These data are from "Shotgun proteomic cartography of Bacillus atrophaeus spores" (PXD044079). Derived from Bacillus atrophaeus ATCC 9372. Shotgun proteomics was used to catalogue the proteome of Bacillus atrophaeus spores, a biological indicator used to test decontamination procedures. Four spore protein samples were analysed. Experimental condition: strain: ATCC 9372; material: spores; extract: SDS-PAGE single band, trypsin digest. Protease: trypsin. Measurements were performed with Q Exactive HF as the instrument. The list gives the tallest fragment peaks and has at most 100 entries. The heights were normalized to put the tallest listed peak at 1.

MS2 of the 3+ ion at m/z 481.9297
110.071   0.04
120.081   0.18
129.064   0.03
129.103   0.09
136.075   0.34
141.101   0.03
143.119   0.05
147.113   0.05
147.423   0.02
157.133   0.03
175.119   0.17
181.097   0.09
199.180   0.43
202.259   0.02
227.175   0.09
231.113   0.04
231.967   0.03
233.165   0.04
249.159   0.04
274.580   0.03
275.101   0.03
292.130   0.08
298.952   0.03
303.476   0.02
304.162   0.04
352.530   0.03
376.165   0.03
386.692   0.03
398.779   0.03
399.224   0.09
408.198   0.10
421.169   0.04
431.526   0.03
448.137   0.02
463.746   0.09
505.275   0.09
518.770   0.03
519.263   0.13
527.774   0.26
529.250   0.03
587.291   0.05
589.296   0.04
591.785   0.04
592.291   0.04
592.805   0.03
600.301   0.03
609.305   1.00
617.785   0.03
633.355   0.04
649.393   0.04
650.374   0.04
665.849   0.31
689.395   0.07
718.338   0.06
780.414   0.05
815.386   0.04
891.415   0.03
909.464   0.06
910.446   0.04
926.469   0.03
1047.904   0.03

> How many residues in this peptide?
11 residues long.

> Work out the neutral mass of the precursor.
The m/z less the proton mass (1.00728), all multiplied by 3, is 1442.767 Da.

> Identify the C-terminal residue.
It is arginine (R).

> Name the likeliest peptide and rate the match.
LLYQEFTAFRR 0.99

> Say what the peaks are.
120.081,immonium F
136.075,immonium Y
175.119,y1
199.180,a2
227.175,b2
292.130,internal YQ
399.224,y6(2+)
421.169,internal YQE
463.746,y7(2+)
518.770,y8-H2O(2+)
519.263,y8-NH3(2+)
527.774,y8(2+)
600.301,y9-H2O(2+)
609.305,y9(2+)
650.374,y5
665.849,y10(2+)
780.414,y6-NH3
909.464,y7-NH3

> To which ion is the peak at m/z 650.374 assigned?
The peak at m/z 650.374 is assigned to y5, which represents the last 5 residues (TAFRR), charge 1+.

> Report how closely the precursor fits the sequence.
The expected m/z is 481.9296, making the error +0.2 ppm.

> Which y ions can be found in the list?
y1, y5, y6, y7, y8, y9 and y10.